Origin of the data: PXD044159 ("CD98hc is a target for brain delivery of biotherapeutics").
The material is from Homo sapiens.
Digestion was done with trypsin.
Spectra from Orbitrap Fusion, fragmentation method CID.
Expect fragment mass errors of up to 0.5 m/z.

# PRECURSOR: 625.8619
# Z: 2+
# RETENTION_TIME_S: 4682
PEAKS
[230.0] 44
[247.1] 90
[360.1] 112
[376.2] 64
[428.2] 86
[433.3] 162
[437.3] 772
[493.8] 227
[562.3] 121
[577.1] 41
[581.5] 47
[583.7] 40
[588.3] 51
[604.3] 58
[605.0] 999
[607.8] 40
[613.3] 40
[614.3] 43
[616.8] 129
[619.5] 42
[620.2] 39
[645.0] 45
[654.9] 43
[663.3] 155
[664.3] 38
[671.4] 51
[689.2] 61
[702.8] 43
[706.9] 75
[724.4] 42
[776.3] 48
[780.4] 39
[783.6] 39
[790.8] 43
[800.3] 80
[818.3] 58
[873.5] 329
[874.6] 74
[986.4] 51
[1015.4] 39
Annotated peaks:
376.2 → y1
433.3 → y2
562.3 → y3
663.3 → y4
873.5 → y6
437.3 → y6^2+
986.4 → y7
493.8 → y7^2+
588.3 → b5
689.2 → b6
818.3 → b7
428.2 → y6-H2O^2+
247.1 → b2-H2O
360.1 → b3-H2O
671.4 → b6-H2O
800.3 → b7-H2O
616.8 → p-H2O^2+
664.3 → y4 iso1
874.6 → y6 iso1
Candidate peptides: {"YTLPLTEGK[TMT6plex]": 0.99}
Mods: a TMT 6/10/11-plex tag on K9; Calculated mass: 1249.7121 Da; Precursor mass error: -2.3 ppm; Intensity explained: 59%; From protein: Myoferlin (MYOF, Q9NZM1); Position in protein: 704-712; Protein's organism: Homo sapiens